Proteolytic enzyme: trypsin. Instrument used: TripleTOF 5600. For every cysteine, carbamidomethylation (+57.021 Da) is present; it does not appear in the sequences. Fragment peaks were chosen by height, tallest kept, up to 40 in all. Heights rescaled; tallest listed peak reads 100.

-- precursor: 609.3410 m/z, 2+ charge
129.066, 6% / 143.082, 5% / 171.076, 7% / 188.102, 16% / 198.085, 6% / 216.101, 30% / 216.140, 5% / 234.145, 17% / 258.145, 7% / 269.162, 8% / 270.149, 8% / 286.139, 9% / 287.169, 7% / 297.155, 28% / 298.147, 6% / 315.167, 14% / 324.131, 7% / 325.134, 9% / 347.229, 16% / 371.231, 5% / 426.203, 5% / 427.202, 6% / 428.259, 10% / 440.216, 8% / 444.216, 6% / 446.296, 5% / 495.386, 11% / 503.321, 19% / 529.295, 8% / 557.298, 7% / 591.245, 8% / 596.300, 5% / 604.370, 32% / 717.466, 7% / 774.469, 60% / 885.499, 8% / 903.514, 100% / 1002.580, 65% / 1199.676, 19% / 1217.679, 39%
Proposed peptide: NTVEGITGVISK (99%)
Chemical formula: C52H92N14O19
Calculated monoisotopic mass: 1216.6663 Da
Precursor error: +0.9 ppm
Share of listed intensity explained: 77%
Order not shown by the fragments: N1-T2, G5-I6, S11-K12
Peak labels:
  234.145 y2
  347.229 y3
  446.296 y4
  503.321 y5
  604.370 y6
  774.469 y8
  903.514 y9
  1002.580 y10
  216.101 b2
  315.167 b3
  444.216 b4
  885.499 y9-H2O
  198.085 b2-H2O
  297.155 b3-H2O
  426.203 b4-H2O
  596.300 b6-H2O
  188.102 a2
  287.169 a3
  1217.679 prec
  258.145 internal TGV
  286.139 internal VEG
  371.231 internal ITGV